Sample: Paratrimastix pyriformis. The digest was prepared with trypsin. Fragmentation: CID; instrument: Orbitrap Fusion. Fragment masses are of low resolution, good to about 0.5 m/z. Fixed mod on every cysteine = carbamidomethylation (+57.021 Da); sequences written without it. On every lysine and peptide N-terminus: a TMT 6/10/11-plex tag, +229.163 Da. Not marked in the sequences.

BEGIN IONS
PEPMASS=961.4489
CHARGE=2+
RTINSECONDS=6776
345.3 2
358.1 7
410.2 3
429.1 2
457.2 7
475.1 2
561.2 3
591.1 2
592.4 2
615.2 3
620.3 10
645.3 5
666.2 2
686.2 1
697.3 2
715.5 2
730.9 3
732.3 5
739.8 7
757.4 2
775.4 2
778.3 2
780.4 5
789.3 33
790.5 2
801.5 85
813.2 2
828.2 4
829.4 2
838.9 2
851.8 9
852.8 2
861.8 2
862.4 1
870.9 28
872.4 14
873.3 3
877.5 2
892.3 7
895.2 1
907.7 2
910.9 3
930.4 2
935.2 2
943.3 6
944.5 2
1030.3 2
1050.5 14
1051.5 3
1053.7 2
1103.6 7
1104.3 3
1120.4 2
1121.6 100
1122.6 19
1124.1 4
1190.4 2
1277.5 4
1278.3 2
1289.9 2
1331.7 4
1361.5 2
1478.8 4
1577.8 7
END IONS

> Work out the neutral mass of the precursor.
Result 1920.883 Da; calc: (m/z − 1.00728) × 2.

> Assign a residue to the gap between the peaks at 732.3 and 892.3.
A difference of 160.0 is observed; it matches cysteine (C) with carbamidomethylation, residue mass 160.0.

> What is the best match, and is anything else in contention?
AQSESCASAPLM[Oxidation]VYY [confident, 99%]

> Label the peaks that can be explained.
y4 at 591.1 | b4 at 645.3 | b5-NH3 at 715.5 | b5 at 732.3 | y6 at 801.5 | y7 at 872.4 | y7 M+1 at 873.3 | b6 at 892.3 | b8 at 1050.5 | b8 M+1 at 1051.5 | b9-H2O at 1103.6 | b9 at 1121.6 | b9 M+1 at 1122.6 | y11 at 1277.5 | b11 at 1331.7 | b12 at 1478.8 | b13 at 1577.8